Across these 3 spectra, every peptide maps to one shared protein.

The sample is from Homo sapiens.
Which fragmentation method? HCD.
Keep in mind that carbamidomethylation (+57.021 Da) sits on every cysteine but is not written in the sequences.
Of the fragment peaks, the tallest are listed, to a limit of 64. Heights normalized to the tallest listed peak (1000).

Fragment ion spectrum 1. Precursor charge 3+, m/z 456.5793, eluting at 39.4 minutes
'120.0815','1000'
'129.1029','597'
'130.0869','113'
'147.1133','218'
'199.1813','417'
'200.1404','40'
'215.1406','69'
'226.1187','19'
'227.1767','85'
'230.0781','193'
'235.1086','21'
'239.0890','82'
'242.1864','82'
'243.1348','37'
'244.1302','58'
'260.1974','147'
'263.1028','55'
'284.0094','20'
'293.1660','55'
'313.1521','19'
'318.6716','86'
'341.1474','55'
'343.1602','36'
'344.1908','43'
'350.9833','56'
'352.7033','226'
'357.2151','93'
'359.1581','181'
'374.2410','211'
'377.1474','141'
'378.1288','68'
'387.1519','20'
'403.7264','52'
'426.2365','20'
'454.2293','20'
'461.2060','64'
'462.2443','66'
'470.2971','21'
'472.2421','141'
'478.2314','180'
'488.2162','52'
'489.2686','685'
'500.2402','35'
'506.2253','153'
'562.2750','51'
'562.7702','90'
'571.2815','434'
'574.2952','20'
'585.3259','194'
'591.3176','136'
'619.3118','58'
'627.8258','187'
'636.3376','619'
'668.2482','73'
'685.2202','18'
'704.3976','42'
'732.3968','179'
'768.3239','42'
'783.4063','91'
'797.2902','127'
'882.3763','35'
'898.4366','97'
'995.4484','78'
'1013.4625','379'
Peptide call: LIKDDFFDNIK
Confidence in the match: near certain, 99%
Runners-up: none in contention
Labelled peaks: 120.0815 immonium F; 129.1029 y1-H2O; 130.0869 y1-NH3; 147.1133 y1; 199.1813 a2; 227.1767 b2; 230.0781 int(DN); 235.1086 int(DF-CO); 242.1864 y2-H2O; 244.1302 int(KD); 260.1974 y2; 263.1028 int(DF); 293.1660 b5^2; 318.6716 y5^2; 343.1602 int(DNI); 357.2151 y3-NH3; 359.1581 int(KDD); 374.2410 y3; 377.1474 int(FDN); 378.1288 int(DDF); 470.2971 b4; 472.2421 y4-NH3; 489.2686 y4; 506.2253 int(KDDF); 562.2750 y9-H2O^2; 562.7702 y9-NH3^2; 571.2815 y9^2; 585.3259 b5; 619.3118 y5-NH3; 627.8258 y10^2; 636.3376 y5; 704.3976 a6; 732.3968 b6; 783.4063 y6; 898.4366 y7; 995.4484 y8-H2O; 1013.4625 y8

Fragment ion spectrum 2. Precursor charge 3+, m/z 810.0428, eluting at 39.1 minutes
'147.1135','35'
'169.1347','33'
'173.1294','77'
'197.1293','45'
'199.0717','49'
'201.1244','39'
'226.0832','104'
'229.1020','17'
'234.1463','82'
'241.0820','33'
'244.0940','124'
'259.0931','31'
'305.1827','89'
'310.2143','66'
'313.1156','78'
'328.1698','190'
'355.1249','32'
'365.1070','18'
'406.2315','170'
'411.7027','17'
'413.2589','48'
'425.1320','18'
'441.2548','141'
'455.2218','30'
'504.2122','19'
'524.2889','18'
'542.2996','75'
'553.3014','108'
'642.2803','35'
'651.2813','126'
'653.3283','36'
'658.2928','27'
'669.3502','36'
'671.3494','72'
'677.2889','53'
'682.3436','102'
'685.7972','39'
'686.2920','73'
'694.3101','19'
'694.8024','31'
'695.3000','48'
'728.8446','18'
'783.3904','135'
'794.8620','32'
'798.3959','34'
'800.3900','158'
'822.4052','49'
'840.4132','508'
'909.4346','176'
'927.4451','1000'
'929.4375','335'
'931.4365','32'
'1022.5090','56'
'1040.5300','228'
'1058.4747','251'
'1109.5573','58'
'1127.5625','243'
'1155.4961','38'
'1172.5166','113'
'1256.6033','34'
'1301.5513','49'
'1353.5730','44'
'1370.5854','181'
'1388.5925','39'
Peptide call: MPVITEEEENESLSGTEFTASK
Confidence in the match: very likely, 95%
Runners-up: none in contention
Labelled peaks: 147.1135 y1; 169.1347 int(PV-CO); 173.1294 int(SL-CO); 197.1293 int(PV); 201.1244 int(SL); 226.0832 int(EN-H2O); 229.1020 b2; 234.1463 y2; 241.0820 int(EE-H2O); 244.0940 int(EN); 259.0931 int(EE); 305.1827 y3; 310.2143 int(PVI); 328.1698 b3; 406.2315 y4; 411.7027 y8-H2O^2; 413.2589 a4; 441.2548 b4; 455.2218 y9-H2O^2; 524.2889 b5-H2O; 542.2996 b5; 553.3014 y5; 669.3502 int(PVITEE); 671.3494 b6; 682.3436 y6; 783.3904 y7; 800.3900 b7; 822.4052 y8-H2O; 840.4132 y8; 909.4346 y9-H2O; 927.4451 y9; 929.4375 b8; 1040.5300 y10; 1058.4747 b9; 1109.5573 y11-H2O; 1127.5625 y11; 1155.4961 b10-NH3; 1172.5166 b10; 1256.6033 y12; 1301.5513 b11; 1370.5854 b12-H2O; 1388.5925 b12

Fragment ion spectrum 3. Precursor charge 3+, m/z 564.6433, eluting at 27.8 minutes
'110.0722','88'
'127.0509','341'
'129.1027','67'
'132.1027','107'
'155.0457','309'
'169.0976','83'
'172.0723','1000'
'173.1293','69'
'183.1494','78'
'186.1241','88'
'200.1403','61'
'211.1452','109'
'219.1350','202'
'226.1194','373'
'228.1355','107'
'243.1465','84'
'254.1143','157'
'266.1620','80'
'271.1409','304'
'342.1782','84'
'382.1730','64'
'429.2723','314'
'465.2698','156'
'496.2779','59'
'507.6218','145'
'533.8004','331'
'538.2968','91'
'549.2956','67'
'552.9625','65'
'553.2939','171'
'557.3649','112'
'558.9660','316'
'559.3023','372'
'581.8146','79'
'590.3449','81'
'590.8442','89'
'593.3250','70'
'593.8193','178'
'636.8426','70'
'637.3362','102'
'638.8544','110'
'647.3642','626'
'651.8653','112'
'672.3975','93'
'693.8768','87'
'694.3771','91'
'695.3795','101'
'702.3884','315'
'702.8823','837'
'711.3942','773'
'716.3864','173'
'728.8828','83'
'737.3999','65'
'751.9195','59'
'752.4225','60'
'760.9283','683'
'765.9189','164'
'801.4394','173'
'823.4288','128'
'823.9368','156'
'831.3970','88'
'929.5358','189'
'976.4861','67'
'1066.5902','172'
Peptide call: GNVQNIHKEDKPLSL
Confidence in the match: near certain, 99%
Runners-up: none in contention
Labelled peaks: 110.0722 immonium H; 132.1027 y1; 155.0457 b2-NH3; 172.0723 b2; 183.1494 int(PL-CO); 200.1403 int(VQ-CO); 211.1452 int(PL); 219.1350 y2; 228.1355 int(VQ); 243.1465 a3; 254.1143 b3-NH3; 266.1620 int(HK); 271.1409 b3; 342.1782 int(NVQ); 382.1730 b4-NH3; 429.2723 y4; 465.2698 y8^2; 507.6218 y13^3; 533.8004 y9^2; 557.3649 y5; 558.9660 parent-NH3^3; 559.3023 parent-NH3^3 iso1; 590.3449 y10^2; 590.8442 y10^2 iso1; 638.8544 y11-NH3^2; 647.3642 y11^2; 672.3975 y6; 702.3884 y12-H2O^2; 702.8823 y12-NH3^2; 711.3942 y12^2; 728.8828 b13-NH3^2; 737.3999 b13^2; 751.9195 y13-H2O^2; 752.4225 y13-NH3^2; 760.9283 y13^2; 801.4394 y7; 929.5358 y8; 1066.5902 y9

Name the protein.
snRNA-activating protein complex subunit 1 (SNAPC1, Q16533).

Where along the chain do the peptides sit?
LIKDDFFDNIK (207-217), GNVQNIHKEDKPLSL (326-340), MPVITEEEENESLSGTEFTASK (342-363).

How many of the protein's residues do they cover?
Residues covered: 48; residues in the protein: 368; coverage: 13%.